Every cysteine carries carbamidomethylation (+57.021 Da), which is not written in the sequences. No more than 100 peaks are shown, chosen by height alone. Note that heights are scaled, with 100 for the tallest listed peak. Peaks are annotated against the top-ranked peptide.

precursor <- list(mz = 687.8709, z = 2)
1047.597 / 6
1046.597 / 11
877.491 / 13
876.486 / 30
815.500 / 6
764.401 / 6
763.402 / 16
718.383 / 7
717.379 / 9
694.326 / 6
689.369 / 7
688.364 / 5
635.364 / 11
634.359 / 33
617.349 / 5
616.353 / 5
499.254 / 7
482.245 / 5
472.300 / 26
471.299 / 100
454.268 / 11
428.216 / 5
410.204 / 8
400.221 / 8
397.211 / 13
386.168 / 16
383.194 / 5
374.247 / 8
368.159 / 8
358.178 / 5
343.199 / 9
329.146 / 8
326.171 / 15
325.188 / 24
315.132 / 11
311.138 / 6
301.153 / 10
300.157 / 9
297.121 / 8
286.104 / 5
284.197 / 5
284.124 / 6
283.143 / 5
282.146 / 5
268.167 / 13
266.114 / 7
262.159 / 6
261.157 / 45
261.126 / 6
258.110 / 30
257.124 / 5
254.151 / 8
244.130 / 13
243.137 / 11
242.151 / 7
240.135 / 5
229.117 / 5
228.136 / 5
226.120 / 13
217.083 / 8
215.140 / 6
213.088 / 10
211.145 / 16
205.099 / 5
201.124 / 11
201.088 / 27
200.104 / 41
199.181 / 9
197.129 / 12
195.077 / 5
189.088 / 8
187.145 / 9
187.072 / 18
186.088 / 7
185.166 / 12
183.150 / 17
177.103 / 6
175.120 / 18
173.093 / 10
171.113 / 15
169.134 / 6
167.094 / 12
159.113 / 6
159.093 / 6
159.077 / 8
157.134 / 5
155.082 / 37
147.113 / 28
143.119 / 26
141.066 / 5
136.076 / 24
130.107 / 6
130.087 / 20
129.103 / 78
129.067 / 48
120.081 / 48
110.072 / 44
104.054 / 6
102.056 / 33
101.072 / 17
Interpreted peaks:
mz,ion
147.113,y(1)
261.157,y(2)
471.299,y(4)
634.359,y(5)
763.402,y(6)
876.486,y(7)
1046.597,y(9)
129.067,b(2)
200.104,b(3)
329.146,b(4)
386.168,b(5)
499.254,b(6)
129.103,y(1)-H2O
130.087,y(1)-NH3
244.130,y(2)-NH3
454.268,y(4)-NH3
311.138,b(4)-H2O
368.159,b(5)-H2O
101.072,a(2)
301.153,a(4)
258.110,int GAE
282.146,int EGI-H2O
284.197,int GII
300.157,int EGI
315.132,int GAEG
325.188,int PLN
102.056,Imm-E
136.076,Imm-Y
130.107,y(1)-H2O M+1
262.159,y(2) M+1
472.300,y(4) M+1
635.364,y(5) M+1
764.401,y(6) M+1
877.491,y(7) M+1
1047.597,y(9) M+1
Matches:
1. AGAEGIIEYPLNK	99%
Chemical formula: C62H99N15O20; Intensity explained: 53%; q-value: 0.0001; Observed mass: 1373.727 Da; Residues the ladder does not order: A1-G2, P10-L11

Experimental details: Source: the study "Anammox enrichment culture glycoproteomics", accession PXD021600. The study covers Candidatus Kuenenia stuttgartensis and Candidatus Brocadia sapporoensis. Sample conditions: material: enrichment culture biomass. Digestion protease: trypsin. Fragment spectra were generated by HCD and measured on Q Exactive.